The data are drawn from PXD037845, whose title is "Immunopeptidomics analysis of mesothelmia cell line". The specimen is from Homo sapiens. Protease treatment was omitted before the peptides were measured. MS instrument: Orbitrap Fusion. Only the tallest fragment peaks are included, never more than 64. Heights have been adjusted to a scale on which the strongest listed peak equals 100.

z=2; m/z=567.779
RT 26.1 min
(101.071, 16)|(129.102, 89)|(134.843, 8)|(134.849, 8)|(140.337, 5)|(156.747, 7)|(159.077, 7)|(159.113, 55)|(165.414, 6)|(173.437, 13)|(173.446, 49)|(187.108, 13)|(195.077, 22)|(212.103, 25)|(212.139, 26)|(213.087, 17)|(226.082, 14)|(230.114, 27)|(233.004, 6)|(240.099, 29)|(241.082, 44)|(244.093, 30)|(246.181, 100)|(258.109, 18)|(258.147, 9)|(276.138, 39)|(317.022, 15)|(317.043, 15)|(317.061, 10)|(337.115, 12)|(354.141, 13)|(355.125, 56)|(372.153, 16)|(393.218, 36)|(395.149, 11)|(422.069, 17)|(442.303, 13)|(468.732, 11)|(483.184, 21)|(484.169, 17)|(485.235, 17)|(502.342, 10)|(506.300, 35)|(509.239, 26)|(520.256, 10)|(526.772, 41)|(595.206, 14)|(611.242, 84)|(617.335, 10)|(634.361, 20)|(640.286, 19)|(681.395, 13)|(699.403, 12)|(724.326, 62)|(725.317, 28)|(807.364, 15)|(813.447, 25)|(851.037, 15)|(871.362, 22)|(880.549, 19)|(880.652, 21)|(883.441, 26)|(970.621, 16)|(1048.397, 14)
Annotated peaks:
| m/z | ion |
|---|---|
| 246.181 | y2 +KV |
| 393.218 | y3 +M[+15.9949] |
| 506.300 | y4 +L |
| 634.361 | y5 +Q |
| 258.109 | b2 +QE |
| 372.153 | b3 +N |
| 509.239 | b8²⁺ |
| 442.303 | y4-CH4SO |
| 617.335 | y5-NH3 |
| 699.403 | y6-CH4SO |
| 813.447 | y7-CH4SO |
| 240.099 | b2-H2O |
| 241.082 | b2-NH3 |
| 354.141 | b3-H2O |
| 355.125 | b3-NH3 |
| 483.184 | b4-H2O |
| 484.169 | b4-NH3 |
| 611.242 | b5-H2O |
| 724.326 | b6-H2O |
| 725.317 | b6-NH3 |
| 871.362 | b7-H2O |
| 101.071 | a1 |
| 230.114 | a2 |
| 226.082 | internal EN-H2O |
| 244.093 | internal EN |
| 276.138 | internal M[+15.9949]K |
| 485.235 | internal NEQL |
Possible sequences: {"QENEQLM[+15.9949]KV": "confident, 99%"}
PTMs: oxidation on M7; Intensity explained: 55%; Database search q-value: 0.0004; Order taken from the database: Q1-E2